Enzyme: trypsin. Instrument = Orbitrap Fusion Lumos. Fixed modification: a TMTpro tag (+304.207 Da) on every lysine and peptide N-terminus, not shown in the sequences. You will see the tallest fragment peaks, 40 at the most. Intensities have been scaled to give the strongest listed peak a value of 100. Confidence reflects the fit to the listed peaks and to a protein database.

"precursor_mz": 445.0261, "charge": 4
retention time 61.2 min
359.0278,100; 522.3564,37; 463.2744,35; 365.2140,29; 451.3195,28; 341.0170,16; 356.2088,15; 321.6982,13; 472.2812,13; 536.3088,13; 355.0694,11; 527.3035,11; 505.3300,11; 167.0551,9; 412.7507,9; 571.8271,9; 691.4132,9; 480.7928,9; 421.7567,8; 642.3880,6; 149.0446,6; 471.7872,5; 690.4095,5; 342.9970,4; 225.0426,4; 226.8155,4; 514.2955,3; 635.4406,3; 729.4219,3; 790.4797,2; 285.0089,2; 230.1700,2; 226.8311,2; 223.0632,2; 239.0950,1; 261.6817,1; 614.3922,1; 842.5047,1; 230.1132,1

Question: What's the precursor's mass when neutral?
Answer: Neutral mass: 1776.075 Da; formula: (m/z − 1.00728) × 4.

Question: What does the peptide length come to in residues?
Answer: The peptide is 11 residues long.

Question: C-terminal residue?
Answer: Residue: lysine (K).

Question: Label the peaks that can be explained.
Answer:
451.3195 y_1 +K
522.3564 y_2 +A
261.6817 y_2++
635.4406 y_3 +L
505.3300 b_2 +TV
642.3880 b_3 +H
321.6982 b_3++
729.4219 b_4 +S
365.2140 b_4++
842.5047 b_5 +L
421.7567 b_5++
472.2812 b_6++ +T
536.3088 b_7++ +Q
571.8271 b_8++ +A
356.2088 b_4-H2O++
412.7507 b_5-H2O++
463.2744 b_6-H2O++
527.3035 b_7-H2O++
614.3922 a_3
230.1132 TQ internal

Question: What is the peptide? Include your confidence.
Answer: TVHSLTQALAK, probability 99%

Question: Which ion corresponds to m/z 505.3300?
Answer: m/z 505.3300 is identified as b_2, representing the first 2 residues (TV), charge 1+.

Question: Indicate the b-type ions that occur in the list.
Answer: b2, b3, b4, b5, b6, b7 and b8.

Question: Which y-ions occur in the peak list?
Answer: y1, y2 and y3.